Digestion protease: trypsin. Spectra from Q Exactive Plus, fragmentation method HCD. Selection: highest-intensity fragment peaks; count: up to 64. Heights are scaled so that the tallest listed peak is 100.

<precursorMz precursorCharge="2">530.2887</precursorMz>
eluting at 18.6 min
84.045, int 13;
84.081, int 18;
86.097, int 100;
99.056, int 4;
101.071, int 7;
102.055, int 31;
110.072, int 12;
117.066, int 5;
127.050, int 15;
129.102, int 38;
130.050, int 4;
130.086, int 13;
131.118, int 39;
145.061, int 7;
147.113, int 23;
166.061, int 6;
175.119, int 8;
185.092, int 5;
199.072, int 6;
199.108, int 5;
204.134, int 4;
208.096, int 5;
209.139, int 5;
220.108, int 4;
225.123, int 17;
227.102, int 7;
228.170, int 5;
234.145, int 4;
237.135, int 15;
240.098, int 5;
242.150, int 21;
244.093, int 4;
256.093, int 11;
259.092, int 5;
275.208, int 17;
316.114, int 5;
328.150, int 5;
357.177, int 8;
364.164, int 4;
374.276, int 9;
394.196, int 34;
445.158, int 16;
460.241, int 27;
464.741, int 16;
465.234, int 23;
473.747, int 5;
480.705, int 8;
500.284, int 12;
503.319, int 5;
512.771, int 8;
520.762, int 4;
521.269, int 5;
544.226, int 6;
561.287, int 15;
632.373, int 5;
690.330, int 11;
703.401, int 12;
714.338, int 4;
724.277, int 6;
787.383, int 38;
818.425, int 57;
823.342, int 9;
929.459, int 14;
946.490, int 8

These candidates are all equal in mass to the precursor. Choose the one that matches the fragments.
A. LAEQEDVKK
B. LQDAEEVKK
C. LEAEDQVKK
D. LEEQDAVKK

The answer is B, LQDAEEVKK.

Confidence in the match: 99%
Peak annotations: {"y1": 147.113, "y2": 275.208, "y3": 374.276, "y4": 503.319, "y6": 703.401, "y7": 818.425, "y8": 946.490, "y8^2": 473.747, "b2": 242.150, "b3": 357.177, "y1-18": 129.102, "y1-17": 130.086, "y8-17": 929.459, "y8-18^2": 464.741, "y8-17^2": 465.234, "b2-17": 225.123, "internal VK": 228.170, "internal QD": 244.093, "internal EE": 259.092, "internal DAE": 316.114, "internal DAEE": 445.158, "E-18 immonium": 84.045, "K-17 immonium": 84.081, "L/I immonium": 86.097, "Q immonium": 101.071, "E immonium": 102.055}